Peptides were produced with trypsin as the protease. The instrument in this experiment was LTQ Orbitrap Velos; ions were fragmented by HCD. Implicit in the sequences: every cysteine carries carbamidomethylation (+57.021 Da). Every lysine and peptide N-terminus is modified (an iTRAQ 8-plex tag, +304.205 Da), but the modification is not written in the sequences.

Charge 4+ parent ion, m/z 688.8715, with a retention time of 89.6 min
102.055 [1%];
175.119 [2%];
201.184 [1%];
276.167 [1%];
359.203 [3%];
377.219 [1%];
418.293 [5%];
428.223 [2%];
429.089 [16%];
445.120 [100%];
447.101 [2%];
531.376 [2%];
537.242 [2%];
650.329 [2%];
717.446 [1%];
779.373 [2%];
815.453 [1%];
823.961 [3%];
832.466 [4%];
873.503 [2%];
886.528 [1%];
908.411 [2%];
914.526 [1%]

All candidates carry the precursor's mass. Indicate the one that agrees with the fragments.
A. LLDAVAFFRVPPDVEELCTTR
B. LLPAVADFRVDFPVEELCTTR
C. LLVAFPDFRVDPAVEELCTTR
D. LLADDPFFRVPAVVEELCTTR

Answer: D
For the b and y ions, the match counts are 11 for A, 10 for B, 10 for C and 13 for D.

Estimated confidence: near certain
Peaks accounted for: 102.055 [imm. E] | 175.119 [y1] | 276.167 [y2] | 359.203 [y3-H2O] | 377.219 [y3] | 418.293 [b1] | 531.376 [b2] | 537.242 [y4] | 650.329 [y5] | 717.446 [b4] | 779.373 [y6] | 815.453 [b12-NH3^2+] | 823.961 [b12^2+] | 832.466 [b5] | 873.503 [b13^2+] | 908.411 [y7] | 914.526 [b14-NH3^2+]